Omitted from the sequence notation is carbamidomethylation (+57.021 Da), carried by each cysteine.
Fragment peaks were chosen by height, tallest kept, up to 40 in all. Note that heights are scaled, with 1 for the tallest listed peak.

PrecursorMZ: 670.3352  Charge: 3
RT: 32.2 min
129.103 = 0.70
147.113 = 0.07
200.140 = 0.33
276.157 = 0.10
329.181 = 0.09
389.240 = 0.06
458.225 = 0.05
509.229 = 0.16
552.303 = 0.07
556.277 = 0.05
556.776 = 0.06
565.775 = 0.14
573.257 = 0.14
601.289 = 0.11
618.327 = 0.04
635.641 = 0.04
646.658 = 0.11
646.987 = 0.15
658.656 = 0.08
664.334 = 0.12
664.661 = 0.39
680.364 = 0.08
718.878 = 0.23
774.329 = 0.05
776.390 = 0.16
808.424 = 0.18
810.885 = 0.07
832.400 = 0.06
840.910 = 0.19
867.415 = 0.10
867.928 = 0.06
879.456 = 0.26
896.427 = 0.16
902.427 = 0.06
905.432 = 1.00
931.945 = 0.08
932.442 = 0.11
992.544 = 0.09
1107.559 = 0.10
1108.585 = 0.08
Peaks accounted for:
mz,ion
129.103,y1-18
147.113,y1
200.140,b2
276.157,y2
329.181,b3
389.240,y3
458.225,b4
509.229,b9(2+)
552.303,y4
565.775,b10(2+)
573.257,b5
601.289,b11(2+)
646.658,y16(3+)
646.987,y16(3+) 13C
664.334,p-18(3+)
664.661,p-17(3+)
680.364,y5
718.878,y12(2+)
774.329,b7
776.390,y13(2+)
808.424,y6
810.885,b14(2+)
832.400,y14-17(2+)
840.910,y14(2+)
867.415,b15(2+)
879.456,y7
896.427,y15-18(2+)
902.427,b8
905.432,y15(2+)
931.945,b16(2+)
932.442,b16(2+) 13C
992.544,y8
1107.559,y9
Possible identities:
1. AKEEDSNKDLAQQYLEK	near certain
Modified residues: none; Formula: C85H137N23O33; Calculated mass: 2007.9749 Da; Precursor mass error: +4.4 ppm; Share of listed intensity explained: 93%; Bonds covered: 15 of 16; Species: Homo sapiens; Measured neutral mass: 2007.984 Da; Residues the ladder does not order: S6-N7

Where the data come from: Organism of origin: Homo sapiens. Fragmentation: HCD.